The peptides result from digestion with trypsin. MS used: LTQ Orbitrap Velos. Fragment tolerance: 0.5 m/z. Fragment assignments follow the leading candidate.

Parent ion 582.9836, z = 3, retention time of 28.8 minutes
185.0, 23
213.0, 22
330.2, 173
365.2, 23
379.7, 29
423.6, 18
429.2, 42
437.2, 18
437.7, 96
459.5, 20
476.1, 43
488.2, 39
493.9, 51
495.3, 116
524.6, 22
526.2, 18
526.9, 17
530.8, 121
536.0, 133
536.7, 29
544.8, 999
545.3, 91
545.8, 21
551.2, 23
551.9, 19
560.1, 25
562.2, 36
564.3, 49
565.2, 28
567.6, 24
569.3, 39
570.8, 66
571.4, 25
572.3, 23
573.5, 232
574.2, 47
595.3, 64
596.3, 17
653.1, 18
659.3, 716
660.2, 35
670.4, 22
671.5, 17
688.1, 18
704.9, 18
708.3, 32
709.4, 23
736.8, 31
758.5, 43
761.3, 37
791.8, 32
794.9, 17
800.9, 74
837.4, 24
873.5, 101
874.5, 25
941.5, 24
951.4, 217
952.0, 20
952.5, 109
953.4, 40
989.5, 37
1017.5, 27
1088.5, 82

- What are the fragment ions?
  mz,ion
562.2,y5
659.3,y6 +P
330.2,y6^2+
758.5,y7 +V
873.5,y8 +D
493.9,y9^2+ +L
365.2,b3 +NLH
761.3,b7
989.5,b9 +LD
495.3,b9^2+
1088.5,b10 +V
544.8,b10^2+
800.9,b15^2+
536.0,b10-H2O^2+
437.7,b8^2+ or y8^2+
660.2,y6 13C

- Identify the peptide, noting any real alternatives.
  NLHGPEILDVPSTVQK (99%)

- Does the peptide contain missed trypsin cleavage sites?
  Zero missed sites.

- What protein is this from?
  Fibronectin (FN1, P02751), residues 2095 to 2110.